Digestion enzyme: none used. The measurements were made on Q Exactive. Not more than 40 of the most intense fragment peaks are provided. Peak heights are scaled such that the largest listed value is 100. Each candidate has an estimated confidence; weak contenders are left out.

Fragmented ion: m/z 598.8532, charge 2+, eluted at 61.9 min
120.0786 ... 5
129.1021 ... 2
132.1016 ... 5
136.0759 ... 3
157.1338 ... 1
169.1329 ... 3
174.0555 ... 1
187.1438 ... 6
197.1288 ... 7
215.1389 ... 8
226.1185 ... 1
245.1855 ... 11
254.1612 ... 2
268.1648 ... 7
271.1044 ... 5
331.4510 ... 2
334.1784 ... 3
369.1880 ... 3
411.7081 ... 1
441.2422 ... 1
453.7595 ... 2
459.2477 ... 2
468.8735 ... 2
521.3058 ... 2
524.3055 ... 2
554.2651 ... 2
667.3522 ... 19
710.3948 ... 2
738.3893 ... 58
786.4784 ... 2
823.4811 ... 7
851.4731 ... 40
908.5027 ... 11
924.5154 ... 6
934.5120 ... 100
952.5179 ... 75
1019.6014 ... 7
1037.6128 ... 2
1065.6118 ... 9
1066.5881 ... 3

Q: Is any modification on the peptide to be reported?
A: Modifications to report: none.

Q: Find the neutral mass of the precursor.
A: By the relation M = (m/z − 1.00728) × 2, M is 1195.692 Da.

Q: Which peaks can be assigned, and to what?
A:
132.1016,y1
187.1438,int(LT-28)
197.1288,int(LT-18)
215.1389,int(LT)
245.1855,y2
254.1612,b2
334.1784,b6^2+
369.1880,b3
524.3055,b10-18^2+
554.2651,b5
667.3522,b6
710.3948,a7
738.3893,b7
823.4811,a8
851.4731,b8
934.5120,b9-18
952.5179,b9
1037.6128,a10
1065.6118,b10

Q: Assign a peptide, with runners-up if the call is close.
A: RPDQGLALTLL
P(correct): 99%
Other possibilities: none found

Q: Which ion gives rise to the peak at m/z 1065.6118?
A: m/z 1065.6118 is labelled b10, which refers to the first 10 residues (RPDQGLALTL), charge 1+.